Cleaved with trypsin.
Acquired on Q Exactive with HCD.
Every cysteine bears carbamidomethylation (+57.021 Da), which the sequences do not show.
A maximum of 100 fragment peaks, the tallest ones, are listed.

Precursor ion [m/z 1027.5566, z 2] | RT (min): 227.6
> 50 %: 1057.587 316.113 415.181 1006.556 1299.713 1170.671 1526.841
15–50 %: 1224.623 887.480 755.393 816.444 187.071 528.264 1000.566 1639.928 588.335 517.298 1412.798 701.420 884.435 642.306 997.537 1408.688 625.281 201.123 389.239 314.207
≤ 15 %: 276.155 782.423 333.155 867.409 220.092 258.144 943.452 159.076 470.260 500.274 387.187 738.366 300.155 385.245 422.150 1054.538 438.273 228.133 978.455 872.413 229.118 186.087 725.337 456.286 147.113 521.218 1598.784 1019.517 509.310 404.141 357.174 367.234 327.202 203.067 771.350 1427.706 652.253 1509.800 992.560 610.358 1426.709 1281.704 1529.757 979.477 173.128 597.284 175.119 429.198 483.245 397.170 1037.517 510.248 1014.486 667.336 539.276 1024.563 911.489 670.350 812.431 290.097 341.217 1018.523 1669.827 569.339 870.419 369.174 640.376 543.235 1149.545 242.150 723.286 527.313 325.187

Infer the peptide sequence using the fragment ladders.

Precursor m/z 1027.5566 at 2+ works out to 2053.099 Da neutral mass.

Take water plus a proton (19.018) as the start and read the y series from the C-terminus:
y1 147.113: +128.095 = K
y2 276.155: +129.042 = E
y3 389.239: +113.084 = L/I
y4 517.298: +128.059 = Q
y5 588.335: +71.037 = A
y6 701.420: +113.085 = L/I
y7 816.444: +115.024 = D
y8 887.480: +71.036 = A
y9 1000.566: +113.086 = L/I
y10 1057.587: +57.021 = G
y11 1170.671: +113.084 = L/I
y12 1299.713: +129.042 = E
y13 1412.798: +113.085 = L/I
y14 1526.841: +114.043 = N
y15 1639.928: +113.087 = L/I
From the final y ion to the full peptide (MH+): 414.18 = a gap, left open

In the b series, reading runs from the N-terminus and begins at a proton (1.007):
b? 187.071: +186.064 = perhaps W, or A + D, or E + G (order unknown)
b? 316.113: +129.042 = E
b? 415.181: +99.068 = V
b? 528.264: +113.083 = L/I
b? 642.306: +114.042 = N
b? 755.393: +113.087 = L/I
b? 884.435: +129.042 = E
b? 1054.538: +170.103 = perhaps A + V, or G + L/I (order unknown)

Sequence with mass gaps: [186.064 Da]EVLNLELGLADLAQLEK. Read L as L or I.

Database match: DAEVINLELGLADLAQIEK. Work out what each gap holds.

186.064 Da is DA, whose residues add up to 186.064.
The whole peptide comes to 2053.094 Da, against 2053.099 measured.

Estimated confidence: 0.99
Matched peaks: y1 at 147.113, y2 at 276.155, y3 at 389.239, y4 at 517.298, y5 at 588.335, y6 at 701.420, y7 at 816.444, y8 at 887.480, y9 at 1000.566, y10 at 1057.587, y11 at 1170.671, y12 at 1299.713, y13 at 1412.798, y14 at 1526.841, y15 at 1639.928, b2 at 187.071, b3 at 316.113, b4 at 415.181, b5 at 528.264, b6 at 642.306, b7 at 755.393, b8 at 884.435, b10 at 1054.538, y2-H2O at 258.144, y4-NH3 at 500.274, y12-H2O at 1281.704, y14-NH3 at 1509.800, b4-H2O at 397.170, b6-NH3 at 625.281, b7-NH3 at 738.366, b8-NH3 at 867.409, b10-NH3 at 1037.517, a2 at 159.076, a4 at 387.187, internal EV-CO at 201.123, internal IN at 228.133, internal EV at 229.118, internal QI at 242.150, internal AEV at 300.155, internal VIN at 327.202, internal INL at 341.217, internal NLE at 357.174, internal INLE at 470.260